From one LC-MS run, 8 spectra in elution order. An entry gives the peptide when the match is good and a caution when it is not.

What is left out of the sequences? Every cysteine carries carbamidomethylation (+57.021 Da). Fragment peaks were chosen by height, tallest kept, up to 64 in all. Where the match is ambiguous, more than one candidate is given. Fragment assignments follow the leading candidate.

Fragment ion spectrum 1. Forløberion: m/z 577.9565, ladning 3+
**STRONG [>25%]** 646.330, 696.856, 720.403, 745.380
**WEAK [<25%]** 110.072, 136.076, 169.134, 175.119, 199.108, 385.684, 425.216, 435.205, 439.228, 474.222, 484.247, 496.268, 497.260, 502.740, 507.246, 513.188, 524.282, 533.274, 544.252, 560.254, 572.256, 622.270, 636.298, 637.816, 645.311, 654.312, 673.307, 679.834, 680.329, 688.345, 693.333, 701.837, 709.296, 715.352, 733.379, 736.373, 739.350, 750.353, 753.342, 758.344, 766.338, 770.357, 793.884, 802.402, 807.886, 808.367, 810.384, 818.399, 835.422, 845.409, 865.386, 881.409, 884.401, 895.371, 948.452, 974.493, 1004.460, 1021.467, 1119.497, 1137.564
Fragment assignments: none made
Hits: no confident match
Precursor neutral mass: 1730.848 Da

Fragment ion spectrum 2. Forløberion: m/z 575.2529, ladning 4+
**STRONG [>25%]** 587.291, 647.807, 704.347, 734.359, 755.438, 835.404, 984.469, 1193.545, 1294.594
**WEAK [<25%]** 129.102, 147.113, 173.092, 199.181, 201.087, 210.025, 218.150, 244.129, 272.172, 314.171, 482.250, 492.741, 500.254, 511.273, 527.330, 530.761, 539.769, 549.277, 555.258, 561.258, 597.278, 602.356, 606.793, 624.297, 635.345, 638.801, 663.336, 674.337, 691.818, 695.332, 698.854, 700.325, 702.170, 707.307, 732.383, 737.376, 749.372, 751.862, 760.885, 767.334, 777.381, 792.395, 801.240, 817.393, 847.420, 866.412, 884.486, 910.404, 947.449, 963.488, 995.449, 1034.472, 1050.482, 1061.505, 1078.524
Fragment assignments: none made
Hits: unassigned
Precursor neutral mass: 2296.982 Da

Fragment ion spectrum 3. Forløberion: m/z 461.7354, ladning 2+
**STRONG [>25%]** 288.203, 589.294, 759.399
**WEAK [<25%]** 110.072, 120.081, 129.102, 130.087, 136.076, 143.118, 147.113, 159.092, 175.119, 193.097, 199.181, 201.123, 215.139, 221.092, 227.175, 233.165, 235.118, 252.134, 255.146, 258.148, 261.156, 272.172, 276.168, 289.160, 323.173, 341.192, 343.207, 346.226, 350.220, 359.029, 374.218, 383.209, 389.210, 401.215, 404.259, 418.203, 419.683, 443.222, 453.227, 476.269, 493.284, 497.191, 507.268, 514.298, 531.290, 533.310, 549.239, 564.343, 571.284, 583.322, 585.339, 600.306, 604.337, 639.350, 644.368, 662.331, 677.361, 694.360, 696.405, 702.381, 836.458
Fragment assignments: y1 (175.119), y2 (288.203), y5 (589.294), y6 (702.381), y7 (759.399), b2 (221.092), y4-17 (443.222), y5-18 (571.284), a2 (193.097), precursor-17^2 (453.227), Imm-Y (136.076)
Hits:
#1 YGIEGDIR (prob. 0.80)
Precursor neutral mass: 921.456 Da

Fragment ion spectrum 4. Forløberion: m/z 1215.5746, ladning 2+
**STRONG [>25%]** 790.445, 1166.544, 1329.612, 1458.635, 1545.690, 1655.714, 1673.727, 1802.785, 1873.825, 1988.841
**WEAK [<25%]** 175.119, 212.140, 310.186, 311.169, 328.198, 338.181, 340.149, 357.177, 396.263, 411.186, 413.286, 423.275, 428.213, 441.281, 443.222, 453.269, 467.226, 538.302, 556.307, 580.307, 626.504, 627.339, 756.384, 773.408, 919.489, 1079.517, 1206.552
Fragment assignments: none made
Hits: unidentified
Precursor neutral mass: 2429.135 Da

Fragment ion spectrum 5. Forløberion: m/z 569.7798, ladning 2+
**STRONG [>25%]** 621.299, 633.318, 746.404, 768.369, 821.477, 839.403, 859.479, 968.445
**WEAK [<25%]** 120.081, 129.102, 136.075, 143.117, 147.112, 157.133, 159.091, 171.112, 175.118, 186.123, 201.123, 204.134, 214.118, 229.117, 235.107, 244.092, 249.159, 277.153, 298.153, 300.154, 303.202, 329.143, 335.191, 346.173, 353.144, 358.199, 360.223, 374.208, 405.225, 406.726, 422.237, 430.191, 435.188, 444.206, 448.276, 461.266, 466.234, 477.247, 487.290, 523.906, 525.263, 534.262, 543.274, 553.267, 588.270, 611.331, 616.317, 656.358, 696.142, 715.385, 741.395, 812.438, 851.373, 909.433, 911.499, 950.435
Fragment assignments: y1 (147.112), y4 (534.262), y5 (621.299), b7 (768.369), y1-18 (129.102), y9-18^2 (525.263), b8-18^2 (444.206), Imm-F (120.081), Imm-Y (136.075)
Hits:
#1 ADALFSYHSK (prob. 0.20)
#2 ADLAFSYHSK (prob. 0.10)
The peaks leave doubt about the order of one residue pair.
Precursor neutral mass: 1137.545 Da

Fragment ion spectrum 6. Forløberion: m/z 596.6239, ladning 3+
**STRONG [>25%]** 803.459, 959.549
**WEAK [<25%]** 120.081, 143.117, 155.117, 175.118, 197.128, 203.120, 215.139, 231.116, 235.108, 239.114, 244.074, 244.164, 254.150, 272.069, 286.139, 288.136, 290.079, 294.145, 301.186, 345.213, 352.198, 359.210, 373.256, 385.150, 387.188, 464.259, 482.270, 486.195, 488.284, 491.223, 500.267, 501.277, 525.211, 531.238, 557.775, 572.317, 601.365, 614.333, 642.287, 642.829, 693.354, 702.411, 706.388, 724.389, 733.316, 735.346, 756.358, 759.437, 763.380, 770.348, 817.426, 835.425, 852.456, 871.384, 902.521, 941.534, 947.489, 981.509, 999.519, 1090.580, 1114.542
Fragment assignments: none made
Hits: no confident match
Precursor neutral mass: 1786.850 Da
Some peaks fit a peptide that may have been co-isolated: VMGVTTLDVVR [z=2] - y1 (175.118), b2 (231.116), b3 (288.136), y3 (373.256), y4 (488.284), y5 (601.365), y6 (702.411), y7 (803.459), y9 (959.549)

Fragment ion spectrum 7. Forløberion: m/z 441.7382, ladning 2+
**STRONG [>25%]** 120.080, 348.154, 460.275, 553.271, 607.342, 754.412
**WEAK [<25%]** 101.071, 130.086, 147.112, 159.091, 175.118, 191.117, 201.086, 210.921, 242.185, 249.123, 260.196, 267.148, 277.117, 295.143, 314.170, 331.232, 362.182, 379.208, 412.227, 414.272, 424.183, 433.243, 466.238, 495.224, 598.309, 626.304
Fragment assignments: y1 (147.112), y2 (260.196), y3 (331.232), y4 (460.275), y5 (607.342), y6 (754.412), y1-17 (130.086), y2-18 (242.185), a2 (101.071), internal EA (201.086), internal FE-28 (249.123), internal FF-28 (267.148), internal FE (277.117), internal FF (295.143), internal EAL (314.170), internal FEA (348.154), internal FFE (424.183), internal AFFE (495.224), Imm-F (120.080)
Hits:
#1 GAFFEALK (prob. 0.98)
Precursor mass error: -3.2 ppm | Precursor neutral mass: 881.462 Da
Another precursor seems to contribute: RGPEWFSSFGR [z=3] - y1 (175.118), y3 (379.208), y4 (466.238), y5 (553.271), b5 (626.304)

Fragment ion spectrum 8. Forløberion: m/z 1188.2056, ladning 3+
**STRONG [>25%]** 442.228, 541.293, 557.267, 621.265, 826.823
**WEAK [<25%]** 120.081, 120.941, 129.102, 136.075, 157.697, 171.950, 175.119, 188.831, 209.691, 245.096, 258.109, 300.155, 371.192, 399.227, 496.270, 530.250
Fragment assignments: none made
Hits: no confident match
Precursor neutral mass: 3561.595 Da

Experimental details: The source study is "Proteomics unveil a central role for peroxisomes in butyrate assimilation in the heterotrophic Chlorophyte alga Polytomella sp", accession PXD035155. In terms of species, the sample is from Polytomella sp. SAG 198.80. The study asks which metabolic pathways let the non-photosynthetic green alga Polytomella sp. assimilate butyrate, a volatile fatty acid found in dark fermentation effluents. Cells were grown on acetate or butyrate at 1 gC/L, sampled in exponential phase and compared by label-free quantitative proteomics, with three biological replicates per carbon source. Sample conditions: strain: SAG 198.80; material: cells; medium: HBP medium with butyrate (1 gC/L); time: exponential growth phase. The peptides result from digestion with trypsin. The measurements were made on Q Exactive HF.